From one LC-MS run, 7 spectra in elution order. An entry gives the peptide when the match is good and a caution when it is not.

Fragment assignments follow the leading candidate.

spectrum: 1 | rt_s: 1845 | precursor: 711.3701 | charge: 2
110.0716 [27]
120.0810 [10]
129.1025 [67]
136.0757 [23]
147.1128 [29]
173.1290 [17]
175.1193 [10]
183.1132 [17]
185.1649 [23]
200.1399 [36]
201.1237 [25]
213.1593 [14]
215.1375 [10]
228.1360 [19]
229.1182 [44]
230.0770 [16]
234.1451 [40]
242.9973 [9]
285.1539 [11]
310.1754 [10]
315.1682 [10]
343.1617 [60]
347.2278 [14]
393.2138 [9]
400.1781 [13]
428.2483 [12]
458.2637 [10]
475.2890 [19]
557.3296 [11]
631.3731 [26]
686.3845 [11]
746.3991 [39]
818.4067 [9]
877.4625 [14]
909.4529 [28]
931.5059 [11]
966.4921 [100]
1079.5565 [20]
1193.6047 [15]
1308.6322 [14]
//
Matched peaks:
147.11,y1 +K
234.15,y2 +S
347.23,y3 +I
475.29,y4 +Q
631.37,y6 +GV
746.40,y7 +N[Deamidated]
909.45,y8 +Y
966.49,y9 +G
1079.56,y10 +L
1193.60,y11 +N
1308.63,y12 +D
229.12,b2 +LD
343.16,b3 +N
129.10,y1-H2O
458.26,y4-NH3
557.33,y5-NH3
201.12,a2
315.17,a3
230.08,internal-DN
285.15,internal-NLG
400.18,internal-DNLG
428.25,internal-VQIS
136.08,Imm-Y
Peptide matches: {"LDNLGYN[Deamidated]GVQISK": "99%"}
Monoisotopic mass: 1420.7198 Da; Intensity explained: 72%; Stretches of unproven order: G8-V9

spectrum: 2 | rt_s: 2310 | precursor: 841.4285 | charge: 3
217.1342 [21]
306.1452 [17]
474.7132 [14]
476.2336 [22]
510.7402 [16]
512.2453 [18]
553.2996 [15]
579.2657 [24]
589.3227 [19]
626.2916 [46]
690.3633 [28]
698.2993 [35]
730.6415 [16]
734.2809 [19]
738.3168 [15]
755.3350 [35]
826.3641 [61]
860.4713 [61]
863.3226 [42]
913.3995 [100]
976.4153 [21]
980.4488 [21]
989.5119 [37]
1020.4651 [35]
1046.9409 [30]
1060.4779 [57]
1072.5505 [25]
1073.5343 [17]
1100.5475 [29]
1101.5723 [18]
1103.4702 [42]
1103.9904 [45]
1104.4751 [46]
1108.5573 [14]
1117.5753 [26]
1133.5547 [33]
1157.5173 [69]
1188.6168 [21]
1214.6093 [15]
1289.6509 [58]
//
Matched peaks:
476.23,y4
589.32,y5 +L
690.36,y6 +T
860.47,y8 +GI
989.51,y9 +E
1117.58,y10 +Q
1188.62,y11 +A
1289.65,y12 +T
1020.47,b9
510.74,b9²⁺
1133.55,b10 +L
1100.55,y10-NH3
1214.61,b11-H2O
Peptide matches: {"IKESMTSENLVTAQEGITLEEAK isolated at M+1": "90%"}
Monoisotopic mass: 2520.2629 Da; Intensity explained: 31%; Stretches of unproven order: I1-N9, G16-I17, E20-K23

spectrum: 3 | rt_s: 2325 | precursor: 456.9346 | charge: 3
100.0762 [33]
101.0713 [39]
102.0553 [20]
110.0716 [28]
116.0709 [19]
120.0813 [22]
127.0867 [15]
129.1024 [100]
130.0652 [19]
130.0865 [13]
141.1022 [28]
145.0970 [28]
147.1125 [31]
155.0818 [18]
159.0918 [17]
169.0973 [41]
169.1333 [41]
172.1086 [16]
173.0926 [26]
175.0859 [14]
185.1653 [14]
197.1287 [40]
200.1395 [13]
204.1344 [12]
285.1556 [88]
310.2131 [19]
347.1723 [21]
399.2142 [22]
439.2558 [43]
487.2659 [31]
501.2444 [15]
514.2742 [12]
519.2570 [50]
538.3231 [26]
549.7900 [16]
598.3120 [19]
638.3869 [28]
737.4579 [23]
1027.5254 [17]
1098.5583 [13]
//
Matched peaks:
147.11,y1 +K
519.26,y4 +PGW[Dioxidation]
487.27,y8²⁺
200.14,b2 +AK
638.39,b6
737.46,b7 +V
129.10,y1-H2O
130.09,y1-NH3
347.17,y2-H2O
501.24,y4-H2O
102.06,Imm-E
159.09,Imm-W
Peptide matches: {"AKPVIEVLPGW[Dioxidation]K": "90%"}
Monoisotopic mass: 1367.7813 Da; Intensity explained: 33%; Stretches of unproven order: A1-K2, P3-V4, I5-E6, P9-W11

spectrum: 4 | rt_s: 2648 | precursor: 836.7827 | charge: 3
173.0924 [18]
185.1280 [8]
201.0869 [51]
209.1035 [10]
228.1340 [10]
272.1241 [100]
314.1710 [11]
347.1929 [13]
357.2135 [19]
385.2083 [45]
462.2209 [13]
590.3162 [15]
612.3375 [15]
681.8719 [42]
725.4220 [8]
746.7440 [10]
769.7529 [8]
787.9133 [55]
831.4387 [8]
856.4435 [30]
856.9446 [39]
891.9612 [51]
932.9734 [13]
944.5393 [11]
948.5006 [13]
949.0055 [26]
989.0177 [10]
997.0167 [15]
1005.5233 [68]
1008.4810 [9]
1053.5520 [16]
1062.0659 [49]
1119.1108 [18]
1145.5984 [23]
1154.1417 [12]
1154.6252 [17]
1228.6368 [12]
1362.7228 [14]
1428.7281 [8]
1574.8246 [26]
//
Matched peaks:
347.19,y3 +AEK
462.22,y4 +D
590.32,y5 +K
944.54,y8 +QLI
1362.72,y11 +FRD
681.87,y11²⁺
1574.82,y13 +PD
787.91,y13²⁺
856.44,y14²⁺ +H
891.96,y15²⁺ +A
948.50,y16²⁺ +I
1005.52,y17²⁺ +N
1062.07,y18²⁺ +I
1154.14,y20²⁺ +AL
769.75,y20³⁺
201.09,b2 +AE
272.12,b3 +A
385.21,b4 +L
612.34,b6 +IN
725.42,b7 +I
1145.60,b11
997.02,y17-NH3²⁺
1053.55,y18-NH3²⁺
173.09,a2
357.21,a4
185.13,internal-AL
209.10,internal-AH
228.13,internal-IN
314.17,internal-EAL
856.94,y14²⁺ isotope
949.01,y16²⁺ isotope
Peptide matches: {"AEALINIAHPDFRDQLIKDAEK isolated at M+1": "99%"}
Monoisotopic mass: 2506.3180 Da; Intensity explained: 89%; Stretches of unproven order: A1-E2, P10-D11, F12-D14, Q15-I17, A20-K22

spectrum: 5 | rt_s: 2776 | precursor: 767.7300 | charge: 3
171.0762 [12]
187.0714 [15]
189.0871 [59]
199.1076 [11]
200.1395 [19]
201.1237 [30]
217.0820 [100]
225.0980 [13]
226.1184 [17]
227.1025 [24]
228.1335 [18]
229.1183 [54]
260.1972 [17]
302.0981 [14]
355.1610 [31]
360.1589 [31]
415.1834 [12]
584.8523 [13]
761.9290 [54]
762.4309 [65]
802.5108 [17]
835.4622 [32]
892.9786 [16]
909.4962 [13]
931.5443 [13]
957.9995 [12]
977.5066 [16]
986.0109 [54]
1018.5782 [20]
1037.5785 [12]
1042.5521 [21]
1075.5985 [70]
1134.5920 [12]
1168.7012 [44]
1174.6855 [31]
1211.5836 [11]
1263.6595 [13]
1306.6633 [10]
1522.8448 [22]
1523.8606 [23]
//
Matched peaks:
260.20,y2 +IK
1168.70,y10
584.85,y10²⁺
1522.84,y13 +PQE
761.93,y13²⁺
835.46,y14²⁺ +F
892.98,y15²⁺ +D
986.01,y17²⁺ +GE
1042.55,y18²⁺ +L
217.08,b2 +SE
189.09,a2
187.07,internal-GE
199.11,internal-EP-CO
226.12,internal-PQ
227.10,internal-EP
302.10,internal-GED
355.16,internal-PQE
360.16,internal-DFP
415.18,internal-LGED
762.43,y13²⁺ isotope
1523.86,y13 isotope
Peptide matches: {"SELGEDFPQEPKEQLLEAIK isolated at M+1": "90%"}
Monoisotopic mass: 2299.1584 Da; Intensity explained: 63%; Stretches of unproven order: S1-E2, G4-E5, P8-E10, P11-A18, I19-K20

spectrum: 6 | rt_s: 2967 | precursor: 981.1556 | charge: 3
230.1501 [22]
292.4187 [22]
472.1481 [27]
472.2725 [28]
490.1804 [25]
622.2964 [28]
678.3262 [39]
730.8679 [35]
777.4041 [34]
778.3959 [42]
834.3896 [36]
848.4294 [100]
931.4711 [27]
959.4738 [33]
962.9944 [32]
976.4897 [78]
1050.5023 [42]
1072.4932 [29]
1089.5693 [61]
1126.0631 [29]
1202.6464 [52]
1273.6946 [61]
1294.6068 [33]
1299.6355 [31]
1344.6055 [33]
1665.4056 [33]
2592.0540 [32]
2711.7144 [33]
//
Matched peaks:
678.33,y5
777.40,y6 +V
848.43,y7 +A
976.49,y8 +Q
1089.57,y9 +L
1202.65,y10 +L
1273.69,y11 +A
472.27,b4
1294.61,b11
959.47,y8-NH3
230.15,internal-TK
Peptide matches: {"ITKEIQDGDFFENEALLQAVENC[Carbamidomethyl]KK isolated at M+2": "70%", "ITKEIQDGDFFEN[Deamidated]EALLQAVENC[Carbamidomethyl]KK isolated at M+1": "10%", "ITKEIQ[Deamidated]DGDFFENEALLQAVENC[Carbamidomethyl]KK isolated at M+1": "10%"}
The extra dalton could be deamidation or an isotope peak.

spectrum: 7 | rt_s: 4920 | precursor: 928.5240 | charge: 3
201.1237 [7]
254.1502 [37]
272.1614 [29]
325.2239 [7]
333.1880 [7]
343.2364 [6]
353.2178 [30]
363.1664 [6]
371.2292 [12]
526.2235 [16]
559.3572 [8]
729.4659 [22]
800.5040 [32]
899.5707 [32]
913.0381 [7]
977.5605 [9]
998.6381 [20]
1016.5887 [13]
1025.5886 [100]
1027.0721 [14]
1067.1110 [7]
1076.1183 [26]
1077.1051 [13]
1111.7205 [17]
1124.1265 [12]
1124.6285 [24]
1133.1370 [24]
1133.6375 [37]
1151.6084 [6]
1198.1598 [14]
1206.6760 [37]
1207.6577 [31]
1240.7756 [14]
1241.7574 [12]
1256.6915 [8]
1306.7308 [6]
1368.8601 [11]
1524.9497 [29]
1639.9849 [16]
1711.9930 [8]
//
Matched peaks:
333.19,y3 +ASR
559.36,y5 +LL
729.47,y7 +GL
800.50,y8 +A
899.57,y9 +V
998.64,y10 +V
1111.72,y11 +L
1240.78,y12 +E
1368.86,y13 +K
1524.95,y15 +GV
1639.98,y16 +N[Deamidated]
913.04,y18²⁺ +NA
1025.59,y21²⁺ +PGA
1076.12,y22²⁺ +T
1133.14,y23²⁺ +N
1206.68,y24²⁺ +F
1306.73,y26²⁺ +TV
272.16,b3 +GIT
371.23,b4 +V
1016.59,y21-H2O²⁺
1067.11,y22-H2O²⁺
1124.13,y23-H2O²⁺
1124.63,y23-NH3²⁺
1198.16,y24-NH3²⁺
254.15,b3-H2O
353.22,b4-H2O
343.24,a4
201.12,internal-TV
363.17,internal-FNT
526.22,internal-PGANAN[Deamidated]
1133.64,y23²⁺ isotope
Peptide matches: {"GITVFNTPGANAN[Deamidated]GVKELVVAGLLLASR isolated at M+1": "85%"}
Monoisotopic mass: 2781.5389 Da; Intensity explained: 86%; Stretches of unproven order: G1-I2, P8-A10, N11-A12, G14-V15, G22-L23, A26-R28

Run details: Organisms in this study: Anaerostipes caccae and Pseudoramibacter alactolyticus. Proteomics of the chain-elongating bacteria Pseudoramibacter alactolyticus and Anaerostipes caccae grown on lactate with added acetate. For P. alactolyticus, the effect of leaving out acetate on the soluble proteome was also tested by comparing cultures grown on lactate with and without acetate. Recorded for this sample: material: cells; time: mid-exponential phase. Proteins were digested with trypsin. Acquisition details: instrument Q Exactive, fragmentation HCD.